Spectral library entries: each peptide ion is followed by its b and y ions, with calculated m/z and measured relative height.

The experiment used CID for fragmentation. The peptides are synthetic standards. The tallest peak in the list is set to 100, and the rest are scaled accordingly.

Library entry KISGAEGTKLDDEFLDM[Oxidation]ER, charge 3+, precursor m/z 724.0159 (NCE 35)
226.102 : 1 (y3^2)
229.142 : 1 (b5^2)
242.186 : 2 (b2)
283.616 : 1 (y4^2)
304.162 : 2 (y2)
322.174 : 1 (b7^2)
329.218 : 3 (b3)
340.158 : 1 (y5^2)
386.240 : 1 (b4)
451.197 : 9 (y3)
457.277 : 3 (b5)
478.213 : 1 (y7^2)
493.287 : 3 (b10^2)
535.727 : 2 (y8^2)
550.801 : 6 (b11^2)
566.224 : 13 (y4)
586.320 : 6 (b6)
593.240 : 3 (y9^2)
608.314 : 26 (b12^2)
643.341 : 4 (b7)
649.782 : 5 (y10^2)
672.836 : 9 (b13^2)
679.308 : 20 (y5)
713.830 : 8 (y11^2)
744.389 : 6 (b8)
746.370 : 6 (b14^2)
764.353 : 3 (y12^2)
792.864 : 14 (y13^2)
802.912 : 10 (b15^2)
826.376 : 18 (y6)
857.385 : 8 (y14^2)
860.425 : 18 (b16^2)
872.484 : 5 (b9)
892.904 : 3 (y15^2)
921.415 : 11 (y16^2)
955.419 : 20 (y7)
964.931 : 100 (y17^2)
985.568 : 2 (b10)
998.464 : 9 (b18^2)
1021.473 : 53 (y18^2)
1070.446 : 9 (y8)
1100.595 : 1 (b11)
1185.473 : 9 (y9)
1215.622 : 2 (b12)
1298.557 : 5 (y10)
1344.664 : 1 (b13)
1426.652 : 1 (y11)
1491.733 : 1 (b14)
1527.700 : 1 (y12)
1584.721 : 1 (y13)
1604.817 : 1 (b15)

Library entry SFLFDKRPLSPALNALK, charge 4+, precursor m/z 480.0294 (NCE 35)
147.113 : 2 (y1)
166.121 : 1 (y3^2)
223.142 : 3 (y4^2)
235.108 : 4 (b2)
260.197 : 4 (y2)
279.684 : 10 (y5^2)
298.833 : 2 (b7^3)
315.203 : 1 (y6^2)
331.184 : 9 (b8^3)
331.234 : 9 (y3)
348.192 : 6 (b3)
363.729 : 12 (y7^2)
397.889 : 3 (b10^3)
407.245 : 4 (y8^2)
430.240 : 17 (b11^3)
436.610 : 11 (y12^3)
445.277 : 44 (y4)
447.745 : 6 (b7^2)
453.919 : 17 (b12^3)
495.260 : 1 (b4)
496.272 : 2 (b8^2)
512.313 : 3 (y10^2)
523.975 : 5 (y14^3)
529.628 : 5 (b14^3)
553.307 : 9 (b15^3)
558.361 : 39 (y5)
561.670 : 24 (y15^3)
590.364 : 14 (y11^2)
596.330 : 47 (b10^2)
610.287 : 5 (b5)
610.693 : 5 (y16^3)
629.398 : 6 (y6)
644.856 : 2 (b11^2)
654.411 : 4 (y12^2)
680.375 : 100 (b12^2)
711.925 : 1 (y13^2)
726.451 : 2 (y7)
736.917 : 13 (b13^2)
785.459 : 1 (y14^2)
793.938 : 2 (b14^2)
813.483 : 1 (y8)
829.457 : 3 (b15^2)
842.001 : 1 (y15^2)
894.483 : 1 (b7)
915.535 : 1 (y16^2)

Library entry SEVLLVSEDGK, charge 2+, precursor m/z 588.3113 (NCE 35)
204.134 : 3 (y2)
217.082 : 19 (b2)
268.122 : 2 (y5^2)
316.150 : 30 (b3)
319.161 : 10 (y3)
374.198 : 5 (y7^2)
429.234 : 24 (b4)
430.740 : 7 (y8^2)
448.204 : 30 (y4)
480.274 : 12 (y9^2)
535.236 : 100 (y5)
542.318 : 57 (b5)
634.304 : 95 (y6)
641.387 : 61 (b6)
728.419 : 20 (b7)
747.388 : 62 (y7)
857.461 : 4 (b8)
860.472 : 41 (y8)
959.541 : 31 (y9)
972.488 : 7 (b9)
1029.510 : 4 (b10)

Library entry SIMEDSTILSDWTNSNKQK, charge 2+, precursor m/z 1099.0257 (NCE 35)
332.164 : 1 (b3)
403.266 : 4 (y3)
461.206 : 3 (b4)
517.309 : 6 (y4)
576.233 : 8 (b5)
604.289 : 16 (y10^2)
604.341 : 16 (y5)
660.831 : 4 (y11^2)
663.265 : 5 (b6)
717.373 : 3 (y12^2)
718.384 : 18 (y6)
764.313 : 5 (b7)
811.413 : 38 (y14^2)
819.432 : 21 (y7)
868.926 : 18 (y15^2)
877.397 : 10 (b8)
933.447 : 21 (y16^2)
961.944 : 1 (b17^2)
990.481 : 19 (b9)
998.968 : 39 (y17^2)
1005.511 : 90 (y8)
1025.973 : 4 (b18^2)
1055.510 : 20 (y18^2)
1077.513 : 11 (b10)
1120.538 : 24 (y9)
1192.540 : 8 (b11)
1207.570 : 93 (y10)
1320.654 : 100 (y11)
1378.620 : 3 (b12)
1433.738 : 26 (y12)
1479.667 : 2 (b13)
1534.786 : 12 (y13)
1593.710 : 2 (b14)
1621.818 : 15 (y14)
1680.742 : 1 (b15)
1736.845 : 4 (y15)
1794.785 : 1 (b16)
1865.888 : 2 (y16)
1922.880 : 2 (b17)
1996.928 : 2 (y17)

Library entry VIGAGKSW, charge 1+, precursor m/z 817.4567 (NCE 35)
270.181 : 7 (b3)
292.129 : 3 (y2)
341.218 : 13 (b4)
398.240 : 21 (b5)
420.224 : 11 (y3)
477.246 : 17 (y4)
526.335 : 69 (b6)
548.283 : 9 (y5)
605.304 : 75 (y6)
613.367 : 100 (b7)
718.388 : 7 (y7)

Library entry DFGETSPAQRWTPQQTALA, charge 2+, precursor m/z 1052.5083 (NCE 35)
375.224 : 1 (y4)
449.167 : 1 (b4)
503.282 : 2 (y5)
545.252 : 1 (b10^2)
550.214 : 1 (b5)
586.315 : 1 (y10^2)
631.341 : 1 (y6)
637.246 : 4 (b6)
638.291 : 1 (b11^2)
650.344 : 1 (y11^2)
728.394 : 58 (y7)
734.299 : 1 (b7)
734.389 : 1 (y13^2)
737.341 : 1 (b13^2)
777.905 : 1 (y14^2)
801.371 : 1 (b14^2)
805.336 : 2 (b8)
828.429 : 4 (y15^2)
829.441 : 9 (y8)
865.400 : 6 (b15^2)
892.950 : 3 (y16^2)
915.924 : 9 (b16^2)
921.461 : 12 (y17^2)
933.395 : 15 (b9)
951.442 : 45 (b17^2)
1007.984 : 100 (b18^2)
1015.521 : 4 (y9)
1089.496 : 5 (b10)
1171.622 : 4 (y10)
1275.575 : 12 (b11)
1299.680 : 3 (y11)
1370.718 : 1 (y12)
1376.623 : 86 (b12)
1467.770 : 10 (y13)
1473.676 : 1 (b13)
1554.802 : 4 (y14)
1601.734 : 4 (b14)
1655.850 : 1 (y15)
1729.793 : 3 (b15)
1784.893 : 1 (y16)
1830.841 : 1 (b16)

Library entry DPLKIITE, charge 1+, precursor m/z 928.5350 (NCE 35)
326.171 : 9 (b3)
362.192 : 1 (y3)
454.266 : 19 (b4)
475.276 : 1 (y4)
567.350 : 50 (b5)
603.371 : 11 (y5)
680.434 : 86 (b6)
716.455 : 7 (y6)
781.482 : 55 (b7)
813.508 : 100 (y7)

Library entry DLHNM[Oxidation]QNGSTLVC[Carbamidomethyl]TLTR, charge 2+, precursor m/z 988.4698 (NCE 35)
276.167 : 1 (y2)
366.177 : 12 (b3)
389.251 : 4 (y3)
480.220 : 18 (b4)
482.268 : 4 (y8^2)
490.298 : 14 (y4)
507.209 : 3 (b9^2)
554.295 : 1 (y10^2)
557.733 : 6 (b10^2)
611.316 : 3 (y11^2)
614.275 : 5 (b11^2)
627.255 : 11 (b5)
650.329 : 43 (y5)
675.346 : 11 (y12^2)
743.824 : 20 (b13^2)
749.397 : 37 (y6)
755.314 : 12 (b6)
794.348 : 8 (b14^2)
805.885 : 4 (y14^2)
850.890 : 4 (b15^2)
862.482 : 18 (y7)
869.357 : 19 (b7)
874.414 : 100 (y15^2)
901.414 : 8 (b16^2)
926.378 : 13 (b8)
930.956 : 60 (y16^2)
963.529 : 20 (y8)
1013.411 : 5 (b9)
1050.561 : 6 (y9)
1107.583 : 17 (y10)
1114.458 : 1 (b10)
1221.626 : 21 (y11)
1227.542 : 12 (b11)
1326.611 : 29 (b12)
1349.684 : 13 (y12)
1486.641 : 3 (b13)
1496.720 : 9 (y13)
1587.689 : 3 (b14)
1610.762 : 22 (y14)
1700.773 : 5 (b15)
1801.821 : 20 (b16)

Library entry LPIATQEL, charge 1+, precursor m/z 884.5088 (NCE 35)
261.145 : 1 (y2)
324.228 : 7 (b3)
389.203 : 5 (y3)
395.265 : 17 (b4)
490.251 : 9 (y4)
496.313 : 19 (b5)
561.288 : 14 (y5)
624.372 : 56 (b6)
674.372 : 5 (y6)
753.414 : 100 (b7)
771.425 : 25 (y7)